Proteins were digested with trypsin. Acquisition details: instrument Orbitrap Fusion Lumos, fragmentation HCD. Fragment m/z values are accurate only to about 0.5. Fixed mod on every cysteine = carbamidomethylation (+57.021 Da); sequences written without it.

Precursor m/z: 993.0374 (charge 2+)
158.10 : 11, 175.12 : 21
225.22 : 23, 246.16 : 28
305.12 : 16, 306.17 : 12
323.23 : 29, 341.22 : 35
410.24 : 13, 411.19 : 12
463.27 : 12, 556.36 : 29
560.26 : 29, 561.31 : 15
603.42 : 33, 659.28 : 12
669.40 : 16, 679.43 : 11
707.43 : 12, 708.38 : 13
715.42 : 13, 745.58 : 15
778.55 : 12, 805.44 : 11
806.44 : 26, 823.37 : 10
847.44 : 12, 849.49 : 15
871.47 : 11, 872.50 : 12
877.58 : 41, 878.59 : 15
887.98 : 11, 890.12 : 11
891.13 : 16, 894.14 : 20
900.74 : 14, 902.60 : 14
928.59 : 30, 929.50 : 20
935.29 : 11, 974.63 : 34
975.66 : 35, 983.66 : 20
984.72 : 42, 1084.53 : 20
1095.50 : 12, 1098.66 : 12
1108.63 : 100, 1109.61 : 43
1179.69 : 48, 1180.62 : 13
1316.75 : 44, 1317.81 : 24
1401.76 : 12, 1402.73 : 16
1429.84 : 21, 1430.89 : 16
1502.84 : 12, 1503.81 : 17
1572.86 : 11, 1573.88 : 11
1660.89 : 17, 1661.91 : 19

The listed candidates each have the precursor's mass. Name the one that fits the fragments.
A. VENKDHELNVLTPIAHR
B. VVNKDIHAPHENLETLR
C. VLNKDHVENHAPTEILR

Choice B, VVNKDIHAPHENLETLR. Ion matches (b and y): 3 for A, 15 for B and 7 for C.

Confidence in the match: high, 99%
Annotation: {"y9": 1108.63, "y10": 1179.69, "y11": 1316.75, "y9 iso1": 1109.61, "b8": 877.58, "b9": 974.63, "b5": 556.36, "b7": 806.44, "y11 iso1": 1317.81, "y1": 175.12, "y12": 1429.84, "y15^2": 894.14, "b6": 669.40, "y12 iso1": 1430.89, "y6": 745.58, "b15^2 or a8": 849.49, "b8 iso1": 878.59, "y12^2": 715.42, "y10 iso1": 1180.62, "a7": 778.55, "y1-NH3": 158.10}